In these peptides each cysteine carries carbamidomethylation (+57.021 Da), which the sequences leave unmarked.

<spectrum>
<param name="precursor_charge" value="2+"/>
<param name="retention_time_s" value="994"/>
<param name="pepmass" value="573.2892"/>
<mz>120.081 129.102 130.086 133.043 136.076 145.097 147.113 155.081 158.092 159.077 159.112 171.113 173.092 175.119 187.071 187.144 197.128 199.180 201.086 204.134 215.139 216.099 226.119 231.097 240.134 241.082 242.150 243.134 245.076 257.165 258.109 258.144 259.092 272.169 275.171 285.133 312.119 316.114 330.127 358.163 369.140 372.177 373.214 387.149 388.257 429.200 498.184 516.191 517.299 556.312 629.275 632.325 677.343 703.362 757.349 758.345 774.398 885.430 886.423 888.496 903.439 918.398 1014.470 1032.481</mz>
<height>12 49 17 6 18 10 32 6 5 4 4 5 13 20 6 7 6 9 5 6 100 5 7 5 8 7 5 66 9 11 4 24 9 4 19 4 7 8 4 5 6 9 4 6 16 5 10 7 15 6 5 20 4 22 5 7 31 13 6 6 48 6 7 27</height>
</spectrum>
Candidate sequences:
1. IEEAADELQK: 0.99
PTMs: none; Molecular formula: C48H80N12O20; Intensity explained: 74%; Bonds covered: 9 of 9; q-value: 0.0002; Taxon: Gallus gallus; Observed mass: 1144.564 Da; Order taken from the database: none
Labelled peaks:
| m/z | ion |
|---|---|
| 147.113 | y1 |
| 275.171 | y2 |
| 388.257 | y3 |
| 517.299 | y4 |
| 632.325 | y5 |
| 703.362 | y6 |
| 774.398 | y7 |
| 903.439 | y8 |
| 1032.481 | y9 |
| 243.134 | b2 |
| 372.177 | b3 |
| 629.275 | b6 |
| 129.102 | y1-H2O |
| 130.086 | y1-NH3 |
| 258.144 | y2-NH3 |
| 885.430 | y8-H2O |
| 886.423 | y8-NH3 |
| 1014.470 | y9-H2O |
| 215.139 | a2 |
| 159.077 | int(AD-CO) |
| 173.092 | int(EA-CO) |
| 187.071 | int(AD) |
| 201.086 | int(EA) |
| 231.097 | int(EE-CO) |
| 241.082 | int(EE-H2O) |
| 242.150 | int(LQ) |
| 245.076 | int(DE) |
| 258.109 | int(AAD) |
| 259.092 | int(EE) |
| 312.119 | int(EEA-H2O) |
| 316.114 | int(ADE) |
| 330.127 | int(EEA) |
| 358.163 | int(DEL) |
| 387.149 | int(EAAD) |
| 429.200 | int(ADEL) |

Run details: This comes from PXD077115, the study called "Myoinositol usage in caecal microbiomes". The origin of the sample is Gallus gallus. Protease for the digest: trypsin. Recorded with HCD fragmentation (instrument: Q Exactive HF).